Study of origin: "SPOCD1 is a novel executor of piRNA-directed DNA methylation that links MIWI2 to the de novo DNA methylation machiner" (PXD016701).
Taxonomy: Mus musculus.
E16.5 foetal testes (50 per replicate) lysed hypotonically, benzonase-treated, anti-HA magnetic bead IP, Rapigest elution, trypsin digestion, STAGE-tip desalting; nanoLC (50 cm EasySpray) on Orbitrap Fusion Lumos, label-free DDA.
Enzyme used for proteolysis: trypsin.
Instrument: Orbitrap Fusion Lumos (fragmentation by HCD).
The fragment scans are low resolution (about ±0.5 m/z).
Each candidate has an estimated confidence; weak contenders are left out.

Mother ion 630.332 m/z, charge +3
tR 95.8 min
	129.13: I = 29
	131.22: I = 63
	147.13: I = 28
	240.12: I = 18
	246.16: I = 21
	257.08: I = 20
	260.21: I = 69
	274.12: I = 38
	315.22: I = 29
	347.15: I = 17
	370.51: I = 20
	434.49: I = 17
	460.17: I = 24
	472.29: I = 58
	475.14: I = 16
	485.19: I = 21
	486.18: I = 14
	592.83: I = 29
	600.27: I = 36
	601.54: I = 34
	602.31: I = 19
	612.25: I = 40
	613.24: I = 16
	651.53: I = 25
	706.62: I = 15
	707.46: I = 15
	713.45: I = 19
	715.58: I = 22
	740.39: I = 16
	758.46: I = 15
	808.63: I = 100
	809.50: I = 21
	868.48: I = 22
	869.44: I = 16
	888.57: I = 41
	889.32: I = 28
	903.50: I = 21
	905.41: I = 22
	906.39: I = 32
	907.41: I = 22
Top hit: LC[Carbamidomethyl]GEQVAVEW[Trp->Kynurenin]LKPDLK
Estimated confidence: fairly confident
Modified residues: carbamidomethylation on C2 and oxidation to kynurenine on W10 | Matched intensity: 51% | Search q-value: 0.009 | Source protein: Dead end protein homolog 1 (Dnd1, Q6VY05) | Location: 206-221 | Neutral mass: 1887.974 Da | Order taken from the database: G3-E4, V6-E9, P13-D14
Labelled peaks: 129.13 y1-H2O, 147.13 y1, 246.16 a2, 260.21 y2, 274.12 b2, 460.17 b4, 472.29 y4, 592.83 y10-H2O 2+ or y15 3+, 600.27 y5, 651.53 y11 2+, 713.45 y6, 715.58 y12 2+, 740.39 b7-H2O, 808.63 y14 2+, 888.57 y15 2+, 903.50 y7